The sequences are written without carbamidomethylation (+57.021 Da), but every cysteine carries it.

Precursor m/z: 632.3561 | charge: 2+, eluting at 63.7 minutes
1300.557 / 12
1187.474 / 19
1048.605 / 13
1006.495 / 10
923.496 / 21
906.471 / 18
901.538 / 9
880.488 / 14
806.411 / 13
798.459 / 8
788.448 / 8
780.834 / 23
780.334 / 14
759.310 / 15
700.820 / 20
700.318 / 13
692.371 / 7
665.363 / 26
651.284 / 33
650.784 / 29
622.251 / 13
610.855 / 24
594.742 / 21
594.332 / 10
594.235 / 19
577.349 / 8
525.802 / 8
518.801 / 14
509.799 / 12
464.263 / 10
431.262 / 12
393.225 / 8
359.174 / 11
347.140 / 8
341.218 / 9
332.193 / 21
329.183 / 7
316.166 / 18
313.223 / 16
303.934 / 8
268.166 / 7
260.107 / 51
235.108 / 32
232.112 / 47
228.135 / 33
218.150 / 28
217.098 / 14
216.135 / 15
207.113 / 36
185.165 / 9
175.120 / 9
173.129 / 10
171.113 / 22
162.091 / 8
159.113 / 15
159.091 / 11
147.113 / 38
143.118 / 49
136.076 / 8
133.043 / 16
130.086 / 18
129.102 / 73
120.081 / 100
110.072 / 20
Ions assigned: 129.102: y1-H2O; 130.086: y1-NH3; 136.076: immonium Y; 143.118: a2; 147.113: y1; 171.113: b2; 228.135: b3; 313.223: a4; 332.193: y3; 341.218: b4; 431.262: y4; 665.363: y6; 906.471: y8-NH3; 923.496: y8
Suggested sequence: GLGLSK(+43.01)AYVGQK
How sure: 90%
Modifications: carbamylation on K6
Theoretical neutral mass: 1262.6983 Da
Precursor mass error: -0.5 ppm
Explained intensity: 29%
Backbone bonds with an ion: 7 of 11
Protein match: Filamin-A (Flna, Q8BTM8)
Location: 2564-2575

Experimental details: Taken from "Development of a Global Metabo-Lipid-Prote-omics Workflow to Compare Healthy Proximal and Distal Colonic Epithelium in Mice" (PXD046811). This sample is of Mus musculus origin. Recorded for this sample: genotype: wild type; health: healthy. Enzyme: trypsin. MS/MS on Q Exactive HF-X, fragmentation by HCD.